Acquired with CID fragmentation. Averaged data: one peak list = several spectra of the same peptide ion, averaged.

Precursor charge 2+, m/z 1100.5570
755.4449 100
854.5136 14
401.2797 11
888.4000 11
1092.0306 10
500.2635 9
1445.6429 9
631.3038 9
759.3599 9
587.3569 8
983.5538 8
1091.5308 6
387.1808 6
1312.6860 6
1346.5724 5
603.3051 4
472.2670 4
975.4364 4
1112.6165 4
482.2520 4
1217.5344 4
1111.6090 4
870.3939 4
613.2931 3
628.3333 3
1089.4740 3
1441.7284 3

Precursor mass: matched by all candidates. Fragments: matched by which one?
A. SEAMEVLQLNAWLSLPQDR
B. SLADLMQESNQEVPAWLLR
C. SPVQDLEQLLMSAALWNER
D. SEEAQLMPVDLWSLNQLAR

B
The b and y ions that match come to 3 for A, 18 for B, 0 for C and 0 for D.

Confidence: 99%
Annotated peaks:
b4	387.1808
y3	401.2797
a5	472.2670
b5-H2O	482.2520
b5	500.2635
y4	587.3569
a6	603.3051
b6-H2O	613.2931
b6	631.3038
y6	755.4449
b7	759.3599
y7	854.5136
b8-H2O	870.3939
b8	888.4000
b9	975.4364
y8	983.5538
b10	1089.4740
precursor-H2O++	1091.5308
precursor-NH3++	1092.0306
y9	1111.6090
y9 13C	1112.6165
b11	1217.5344
y11	1312.6860
b12	1346.5724
y12	1441.7284
b13	1445.6429